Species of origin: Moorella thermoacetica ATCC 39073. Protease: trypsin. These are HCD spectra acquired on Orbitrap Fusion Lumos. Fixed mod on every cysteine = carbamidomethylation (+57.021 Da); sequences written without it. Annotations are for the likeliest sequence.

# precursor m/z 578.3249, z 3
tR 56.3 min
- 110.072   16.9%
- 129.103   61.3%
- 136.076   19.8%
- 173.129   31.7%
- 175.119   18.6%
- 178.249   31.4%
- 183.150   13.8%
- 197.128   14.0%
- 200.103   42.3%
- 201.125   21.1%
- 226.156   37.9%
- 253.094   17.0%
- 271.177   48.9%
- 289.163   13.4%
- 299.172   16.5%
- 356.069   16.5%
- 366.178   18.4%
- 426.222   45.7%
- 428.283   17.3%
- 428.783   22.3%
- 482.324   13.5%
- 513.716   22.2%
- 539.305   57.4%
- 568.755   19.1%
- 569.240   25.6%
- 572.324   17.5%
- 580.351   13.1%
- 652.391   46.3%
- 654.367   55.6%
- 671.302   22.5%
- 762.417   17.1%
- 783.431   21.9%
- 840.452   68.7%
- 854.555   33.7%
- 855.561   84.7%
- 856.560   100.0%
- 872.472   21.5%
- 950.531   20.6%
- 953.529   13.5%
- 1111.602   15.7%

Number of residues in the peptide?
Its length is 16 residues.

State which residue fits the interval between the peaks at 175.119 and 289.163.
Peak-to-peak difference 114.044; matches asparagine (N), residue mass 114.043.

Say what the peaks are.
| m/z | ion |
|---|---|
| 175.119 | y1 +R |
| 289.163 | y2 +N |
| 426.222 | y3 +H |
| 539.305 | y4 +I |
| 652.391 | y5 +L |
| 783.431 | y6 +M |
| 840.452 | y7 +G |
| 953.529 | y8 +L |
| 1111.602 | y10 +AS |
| 950.531 | b10 |
| 762.417 | b8-H2O |
| 572.324 | precursor-H2O+++ |
| 110.072 | immonium H |

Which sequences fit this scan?
#1 EAPKPVASLGMLIHNR | 99%

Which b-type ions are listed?
b10.

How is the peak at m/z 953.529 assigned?
m/z 953.529 is identified as y8, representing the last 8 residues (LGMLIHNR), charge 1+.